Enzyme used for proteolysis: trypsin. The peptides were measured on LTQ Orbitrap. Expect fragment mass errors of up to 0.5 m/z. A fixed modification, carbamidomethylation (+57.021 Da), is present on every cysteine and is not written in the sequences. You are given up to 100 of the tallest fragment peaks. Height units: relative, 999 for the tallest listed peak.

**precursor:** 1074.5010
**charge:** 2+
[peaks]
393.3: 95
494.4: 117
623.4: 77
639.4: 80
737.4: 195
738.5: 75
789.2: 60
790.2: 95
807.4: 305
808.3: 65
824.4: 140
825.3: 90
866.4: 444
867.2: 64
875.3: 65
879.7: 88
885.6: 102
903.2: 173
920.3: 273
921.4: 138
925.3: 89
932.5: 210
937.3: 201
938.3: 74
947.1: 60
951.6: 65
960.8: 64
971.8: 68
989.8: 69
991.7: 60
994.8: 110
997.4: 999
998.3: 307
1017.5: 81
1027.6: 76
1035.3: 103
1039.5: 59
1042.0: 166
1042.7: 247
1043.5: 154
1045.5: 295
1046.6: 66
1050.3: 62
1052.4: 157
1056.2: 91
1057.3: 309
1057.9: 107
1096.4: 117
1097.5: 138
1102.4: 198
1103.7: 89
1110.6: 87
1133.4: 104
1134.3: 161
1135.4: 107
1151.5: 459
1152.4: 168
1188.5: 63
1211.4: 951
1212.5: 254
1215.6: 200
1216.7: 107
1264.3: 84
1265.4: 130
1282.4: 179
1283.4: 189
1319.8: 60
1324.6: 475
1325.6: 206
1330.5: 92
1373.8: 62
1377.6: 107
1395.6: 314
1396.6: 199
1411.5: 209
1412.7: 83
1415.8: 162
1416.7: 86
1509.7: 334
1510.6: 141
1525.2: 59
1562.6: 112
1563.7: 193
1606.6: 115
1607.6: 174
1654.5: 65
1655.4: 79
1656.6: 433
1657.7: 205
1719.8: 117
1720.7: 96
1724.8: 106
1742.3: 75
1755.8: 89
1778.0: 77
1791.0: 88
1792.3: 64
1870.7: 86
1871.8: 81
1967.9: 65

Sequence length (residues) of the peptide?
It has 18 residues.

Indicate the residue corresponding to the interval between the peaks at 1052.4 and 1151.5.
The two peaks differ by 99.1; this matches valine (V), residue mass 99.1.

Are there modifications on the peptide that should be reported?
Modifications to report: none.

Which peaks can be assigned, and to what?
y4: 494.4
y5: 623.4
y6: 737.4
y7: 866.4
y8: 997.4
y9: 1096.4
y10: 1211.4
y11: 1324.6
y12: 1395.6
y13: 1509.7
y14: 1656.6
y15: 1755.8
y17^2: 1017.5
b7: 824.4
b8: 937.3
b9: 1052.4
b10: 1151.5
b12: 1411.5
b14: 1654.5
y12-18: 1377.6
b7-17: 807.4
b8-17: 920.3
b9-17: 1035.3
b10-18: 1133.4
b16-18 or y16: 1870.7
y6 iso1: 738.5
b7-17 iso1: 808.3
b7 iso1: 825.3
y7 iso1: 867.2
b8-17 iso1: 921.4
b8 iso1: 938.3
y8 iso1: 998.3
b10 iso1: 1152.4
y10 iso1: 1212.5
y11 iso1: 1325.6
y12 iso1: 1396.6
b12 iso1: 1412.7
y13 iso1: 1510.6
b14 iso1: 1655.4
y14 iso1: 1657.7

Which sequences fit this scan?
NYDVFNALDVMENESFLK, firm, 99%

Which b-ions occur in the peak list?
b7, b8, b9, b10, b12 and b14.